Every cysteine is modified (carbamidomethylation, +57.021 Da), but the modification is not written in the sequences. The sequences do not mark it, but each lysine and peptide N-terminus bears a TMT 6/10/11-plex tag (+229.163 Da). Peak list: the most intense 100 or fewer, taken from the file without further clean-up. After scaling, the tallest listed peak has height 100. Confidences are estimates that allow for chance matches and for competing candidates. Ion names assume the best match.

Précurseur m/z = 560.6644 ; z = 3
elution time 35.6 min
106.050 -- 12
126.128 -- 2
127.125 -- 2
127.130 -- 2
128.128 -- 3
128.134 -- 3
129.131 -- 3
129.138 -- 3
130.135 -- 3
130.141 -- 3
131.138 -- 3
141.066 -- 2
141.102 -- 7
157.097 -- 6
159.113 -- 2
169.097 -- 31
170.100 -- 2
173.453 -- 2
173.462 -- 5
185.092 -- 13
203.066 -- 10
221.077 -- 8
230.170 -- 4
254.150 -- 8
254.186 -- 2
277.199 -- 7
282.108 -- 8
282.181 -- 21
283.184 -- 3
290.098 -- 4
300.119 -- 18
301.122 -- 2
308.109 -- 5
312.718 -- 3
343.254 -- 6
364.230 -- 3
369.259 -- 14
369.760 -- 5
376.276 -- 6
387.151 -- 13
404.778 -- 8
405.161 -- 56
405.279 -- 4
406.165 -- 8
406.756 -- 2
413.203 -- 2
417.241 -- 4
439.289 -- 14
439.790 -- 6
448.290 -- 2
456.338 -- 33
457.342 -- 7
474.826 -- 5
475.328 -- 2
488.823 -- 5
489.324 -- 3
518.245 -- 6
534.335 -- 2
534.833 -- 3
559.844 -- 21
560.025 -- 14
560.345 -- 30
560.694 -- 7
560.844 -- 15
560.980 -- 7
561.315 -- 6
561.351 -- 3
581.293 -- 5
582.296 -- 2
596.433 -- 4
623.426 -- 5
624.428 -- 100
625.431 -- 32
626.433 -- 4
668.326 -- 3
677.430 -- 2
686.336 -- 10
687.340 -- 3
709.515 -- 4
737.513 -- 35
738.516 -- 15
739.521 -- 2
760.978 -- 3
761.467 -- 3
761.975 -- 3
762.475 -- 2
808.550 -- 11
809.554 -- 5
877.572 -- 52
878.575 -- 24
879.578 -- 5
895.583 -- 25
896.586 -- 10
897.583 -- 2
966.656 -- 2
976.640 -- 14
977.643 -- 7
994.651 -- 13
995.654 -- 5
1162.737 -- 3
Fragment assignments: 106.050 y1, 221.077 y2, 308.109 y3, 405.161 y4, 518.245 y5, 686.336 y7, 343.254 b1, 456.338 b2, 624.428 b4, 737.513 b5, 808.550 b6, 895.583 b7, 994.651 b8, 1162.737 b10, 203.066 y2-18, 290.098 y3-18, 387.151 y4-18, 668.326 y7-18, 877.572 b7-18, 976.640 b8-18, 596.433 a4, 709.515 a5, 966.656 a8, 141.102 internal PA-28, 157.097 internal PS-28, 169.097 internal PA, 185.092 internal PS, 282.108 internal PSD-18, 282.181 internal LPA, 300.119 internal PSD, 413.203 internal LPSD, 581.293 internal PALPSD, 230.170 whole tag, 126.128 tag reporter, 127.125 tag reporter, 127.130 tag reporter, 128.128 tag reporter, 128.134 tag reporter, 129.131 tag reporter, 129.138 tag reporter, 130.135 tag reporter, 130.141 tag reporter, 131.138 tag reporter, 170.100 internal PA isotope, 283.184 internal LPA isotope, 301.122 internal PSD isotope, 406.165 y4 isotope, 457.342 b2 isotope, 582.296 internal PALPSD isotope, 625.431 b4 isotope, 626.433 b4 2nd isotope, 687.340 y7 isotope, 738.516 b5 isotope, 739.521 b5 2nd isotope, 809.554 b6 isotope, 878.575 b7-18 isotope, 879.578 b7-18 2nd isotope, 896.586 b7 isotope, 897.583 b7 2nd isotope, 977.643 b8-18 isotope, 995.654 b8 isotope
Rank 1: LLPALASVPALPSDS
Match confidence: 99%
Lower-ranked matches: n/a
Molecular formula: C74[13C]4H131N16[15N]O23
Monoisotopic mass: 1678.9708 Da
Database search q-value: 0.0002
Protein: Aminoacylase-1 (ACY1, Q03154)
Order taken from the database: P3-A4, P9-A10

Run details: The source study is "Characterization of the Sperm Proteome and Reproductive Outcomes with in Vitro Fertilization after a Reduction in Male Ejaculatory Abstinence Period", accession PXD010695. The sample comes from Homo sapiens. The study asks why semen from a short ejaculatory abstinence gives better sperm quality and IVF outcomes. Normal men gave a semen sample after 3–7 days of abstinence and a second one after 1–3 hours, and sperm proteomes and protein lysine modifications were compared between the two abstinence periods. Sample details: material: sperm from semen; clinical group: normal. The digestion used trypsin. Peptides were fragmented with HCD and the spectra were recorded on Orbitrap Fusion.